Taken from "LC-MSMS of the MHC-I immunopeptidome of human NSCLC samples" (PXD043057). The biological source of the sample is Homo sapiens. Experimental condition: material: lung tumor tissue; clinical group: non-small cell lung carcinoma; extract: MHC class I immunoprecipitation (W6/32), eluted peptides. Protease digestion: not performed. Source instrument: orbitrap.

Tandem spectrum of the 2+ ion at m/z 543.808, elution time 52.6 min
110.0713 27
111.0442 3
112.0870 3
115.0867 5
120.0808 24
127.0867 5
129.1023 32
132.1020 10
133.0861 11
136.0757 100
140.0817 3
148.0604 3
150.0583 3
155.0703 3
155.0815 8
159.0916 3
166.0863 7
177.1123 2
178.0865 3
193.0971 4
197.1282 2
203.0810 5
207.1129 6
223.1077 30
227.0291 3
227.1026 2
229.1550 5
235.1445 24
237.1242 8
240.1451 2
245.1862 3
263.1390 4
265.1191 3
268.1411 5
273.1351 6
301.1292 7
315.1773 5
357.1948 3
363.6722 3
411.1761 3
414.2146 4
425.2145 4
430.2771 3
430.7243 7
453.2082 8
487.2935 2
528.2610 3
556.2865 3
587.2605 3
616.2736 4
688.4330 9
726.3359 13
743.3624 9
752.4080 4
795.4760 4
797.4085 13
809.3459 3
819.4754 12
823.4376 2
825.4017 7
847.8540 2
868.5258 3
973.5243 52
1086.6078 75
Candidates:
* (pyro)-QRMSTRVLL - highly likely
Molecular formula: C46H83N15O13S
Share of listed intensity explained: 24%
Bond coverage: 6 of 8
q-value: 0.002
Measured neutral mass: 1085.601 Da
Fragment assignments: 112.0870 = immonium R-NH3, 132.1020 = y1, 240.1451 = a2, 245.1862 = y2, 268.1411 = b2, 363.6722 = b6-NH3 2+, 587.2605 = b5, 688.4330 = y6, 726.3359 = b6-NH3, 743.3624 = b6, 819.4754 = y7, 825.4017 = b7-NH3, 1086.6078 = precursor